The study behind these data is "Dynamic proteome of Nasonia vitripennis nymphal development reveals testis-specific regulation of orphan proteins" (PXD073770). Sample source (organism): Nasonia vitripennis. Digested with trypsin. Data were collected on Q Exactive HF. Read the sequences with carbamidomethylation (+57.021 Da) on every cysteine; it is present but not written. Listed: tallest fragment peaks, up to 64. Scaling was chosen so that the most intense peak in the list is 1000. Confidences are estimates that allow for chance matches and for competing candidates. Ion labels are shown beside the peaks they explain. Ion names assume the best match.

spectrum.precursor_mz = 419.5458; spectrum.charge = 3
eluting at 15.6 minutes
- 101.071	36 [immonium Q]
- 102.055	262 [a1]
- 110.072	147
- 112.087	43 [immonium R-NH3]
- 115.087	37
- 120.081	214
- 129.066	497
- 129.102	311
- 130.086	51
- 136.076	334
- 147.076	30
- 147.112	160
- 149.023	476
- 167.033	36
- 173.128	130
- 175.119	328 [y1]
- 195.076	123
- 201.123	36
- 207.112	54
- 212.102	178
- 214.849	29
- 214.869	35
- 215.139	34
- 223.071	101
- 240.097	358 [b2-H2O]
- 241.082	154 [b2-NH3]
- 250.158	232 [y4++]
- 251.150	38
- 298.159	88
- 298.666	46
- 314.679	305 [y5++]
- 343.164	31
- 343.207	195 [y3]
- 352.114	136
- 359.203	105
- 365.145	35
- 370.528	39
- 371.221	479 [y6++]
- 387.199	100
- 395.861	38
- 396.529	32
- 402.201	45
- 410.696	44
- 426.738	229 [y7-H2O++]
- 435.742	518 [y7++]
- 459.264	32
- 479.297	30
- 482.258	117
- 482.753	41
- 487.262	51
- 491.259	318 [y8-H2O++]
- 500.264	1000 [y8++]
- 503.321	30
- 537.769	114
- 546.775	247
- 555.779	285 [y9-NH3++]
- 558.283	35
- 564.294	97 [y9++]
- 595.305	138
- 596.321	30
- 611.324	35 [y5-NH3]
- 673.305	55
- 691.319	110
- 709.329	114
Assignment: EQEELERPAR (99%)
PTMs: none; Calculated mass: 1255.6157 Da; Source protein: ATP synthase F(0) complex subunit e, mitochondrial (100120143, A0A7M6UDK3); Position in protein: 48-57; Species: Nasonia vitripennis; Precursor neutral mass: 1255.616 Da; Order not shown by the fragments: P8-A9